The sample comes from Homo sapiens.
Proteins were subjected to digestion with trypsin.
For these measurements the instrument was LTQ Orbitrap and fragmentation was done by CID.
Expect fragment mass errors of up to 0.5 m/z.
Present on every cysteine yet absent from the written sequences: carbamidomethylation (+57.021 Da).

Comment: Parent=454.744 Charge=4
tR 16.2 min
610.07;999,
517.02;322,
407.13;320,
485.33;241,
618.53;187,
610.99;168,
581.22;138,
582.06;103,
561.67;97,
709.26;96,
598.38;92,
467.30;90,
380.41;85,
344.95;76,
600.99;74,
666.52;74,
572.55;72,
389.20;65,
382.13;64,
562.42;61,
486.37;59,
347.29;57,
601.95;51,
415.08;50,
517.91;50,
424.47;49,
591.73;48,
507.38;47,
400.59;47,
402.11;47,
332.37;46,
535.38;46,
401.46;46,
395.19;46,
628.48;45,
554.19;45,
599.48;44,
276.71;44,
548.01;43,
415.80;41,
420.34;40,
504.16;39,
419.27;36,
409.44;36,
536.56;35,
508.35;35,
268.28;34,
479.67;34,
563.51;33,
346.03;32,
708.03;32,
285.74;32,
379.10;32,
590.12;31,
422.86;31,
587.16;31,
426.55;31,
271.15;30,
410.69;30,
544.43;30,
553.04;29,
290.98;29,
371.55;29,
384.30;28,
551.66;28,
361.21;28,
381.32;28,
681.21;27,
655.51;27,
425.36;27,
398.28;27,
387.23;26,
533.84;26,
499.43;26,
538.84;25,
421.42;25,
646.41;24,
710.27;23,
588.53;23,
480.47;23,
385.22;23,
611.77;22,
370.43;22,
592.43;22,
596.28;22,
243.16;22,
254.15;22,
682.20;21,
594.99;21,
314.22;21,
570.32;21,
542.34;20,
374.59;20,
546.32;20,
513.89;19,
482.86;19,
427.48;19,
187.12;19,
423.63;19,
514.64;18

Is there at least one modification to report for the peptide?
No, nothing to report.

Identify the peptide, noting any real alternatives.
NRLTIGEGQQHHLGGAK (confidence 99%)

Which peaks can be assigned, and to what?
271.15 b2, 384.30 b3, 407.13 y12+++, 467.30 b4-H2O, 485.33 b4 or b9++, 517.02 y10++, 581.22 y11++ or b5-NH3, 598.38 b5, 599.48 b5 iso1, 610.07 y12++